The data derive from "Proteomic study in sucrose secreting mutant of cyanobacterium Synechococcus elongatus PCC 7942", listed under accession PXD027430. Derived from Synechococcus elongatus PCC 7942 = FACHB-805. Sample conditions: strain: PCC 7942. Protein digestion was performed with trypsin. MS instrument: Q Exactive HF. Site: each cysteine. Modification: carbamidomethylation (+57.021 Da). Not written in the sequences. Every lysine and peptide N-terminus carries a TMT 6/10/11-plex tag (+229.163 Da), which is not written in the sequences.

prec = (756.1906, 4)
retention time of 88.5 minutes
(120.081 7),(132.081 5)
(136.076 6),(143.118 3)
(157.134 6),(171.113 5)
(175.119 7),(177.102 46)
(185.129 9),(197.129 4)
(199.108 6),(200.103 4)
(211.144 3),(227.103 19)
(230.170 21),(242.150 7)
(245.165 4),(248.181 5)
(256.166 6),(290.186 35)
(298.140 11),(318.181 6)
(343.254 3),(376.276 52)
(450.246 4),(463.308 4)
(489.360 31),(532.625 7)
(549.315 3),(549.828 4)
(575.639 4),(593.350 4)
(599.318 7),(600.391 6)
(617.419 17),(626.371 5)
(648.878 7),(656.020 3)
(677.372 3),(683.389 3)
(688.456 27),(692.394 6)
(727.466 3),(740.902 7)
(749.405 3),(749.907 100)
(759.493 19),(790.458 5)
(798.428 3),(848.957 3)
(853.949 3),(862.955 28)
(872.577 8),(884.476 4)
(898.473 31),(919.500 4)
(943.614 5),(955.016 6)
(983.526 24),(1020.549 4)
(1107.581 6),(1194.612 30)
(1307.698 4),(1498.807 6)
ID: LLRDQVSGPTSDPEALGLALAAQLK
P(correct): 99%
PTMs: only the fixed ones | Molecular formula: C128[13C]8H231N33[15N]2O41 | Bonds covered: 18 of 24 | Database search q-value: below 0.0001
Peak assignments:
(120.081 7) (unknown),(132.081 5) (unknown)
(136.076 6) (unknown),(143.118 3) (internal-LG-CO)
(157.134 6) (internal-AL-CO),(171.113 5) (internal-LG)
(175.119 7) (unknown),(177.102 46) (unknown)
(185.129 9) (internal-AL),(197.129 4) (unknown)
(199.108 6) (internal-PT),(200.103 4) (internal-AQ)
(211.144 3) (unknown),(227.103 19) (internal-PE)
(230.170 21) (whole tag),(242.150 7) (internal-QL)
(245.165 4) (unknown),(248.181 5) (unknown)
(256.166 6) (internal-ALA),(290.186 35) (unknown)
(298.140 11) (internal-PEA),(318.181 6) (unknown)
(343.254 3) (b1),(376.276 52) (y1)
(450.246 4) (unknown),(463.308 4) (unknown)
(489.360 31) (y2),(532.625 7) (unknown)
(549.315 3) (unknown),(549.828 4) (b8^2)
(575.639 4) (unknown),(593.350 4) (unknown)
(599.318 7) (unknown),(600.391 6) (y3-NH3)
(617.419 17) (y3),(626.371 5) (unknown)
(648.878 7) (b10^2),(656.020 3) (unknown)
(677.372 3) (unknown),(683.389 3) (b11-H2O^2)
(688.456 27) (y4),(692.394 6) (b11^2)
(727.466 3) (b4),(740.902 7) (b12-H2O^2)
(749.405 3) (unknown),(749.907 100) (b12^2)
(759.493 19) (y5),(790.458 5) (unknown)
(798.428 3) (b13^2),(848.957 3) (unknown)
(853.949 3) (b14-H2O^2),(862.955 28) (b14^2)
(872.577 8) (y6),(884.476 4) (unknown)
(898.473 31) (b15^2),(919.500 4) (unknown)
(943.614 5) (y7),(955.016 6) (b16^2)
(983.526 24) (b17^2),(1020.549 4) (unknown)
(1107.581 6) (unknown),(1194.612 30) (unknown)
(1307.698 4) (unknown),(1498.807 6) (b12)